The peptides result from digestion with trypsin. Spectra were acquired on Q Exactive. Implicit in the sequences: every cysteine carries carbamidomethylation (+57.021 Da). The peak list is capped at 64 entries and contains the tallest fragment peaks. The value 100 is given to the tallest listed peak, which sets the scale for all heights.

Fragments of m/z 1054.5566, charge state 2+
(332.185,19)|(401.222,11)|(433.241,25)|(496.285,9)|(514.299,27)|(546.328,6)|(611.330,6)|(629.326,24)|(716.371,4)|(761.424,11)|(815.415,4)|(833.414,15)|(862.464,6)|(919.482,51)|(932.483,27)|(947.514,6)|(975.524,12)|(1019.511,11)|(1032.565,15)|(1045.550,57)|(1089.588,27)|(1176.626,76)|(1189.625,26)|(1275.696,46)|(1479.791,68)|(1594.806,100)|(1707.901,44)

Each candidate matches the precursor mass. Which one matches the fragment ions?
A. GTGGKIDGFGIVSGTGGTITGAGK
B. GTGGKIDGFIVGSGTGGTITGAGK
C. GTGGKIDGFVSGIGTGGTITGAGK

C - GTGGKIDGFVSGIGTGGTITGAGK. How many b and y ions match? 15 for A, 16 for B and 20 for C.

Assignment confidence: 0.99
Interpreted peaks: b5 401.22, y5 433.24, b6-H2O 496.29, b6 514.30, y6 546.33, b7 629.33, y9 761.42, b9-H2O 815.42, b9 833.41, y10 862.46, y11 919.48, b10 932.48, y22(2+) 975.52, b11 1019.51, y12 1032.57, p-H2O(2+) 1045.55, y13 1089.59, y14 1176.63, b13 1189.63, y15 1275.70, y17 1479.79, y18 1594.81, y19 1707.90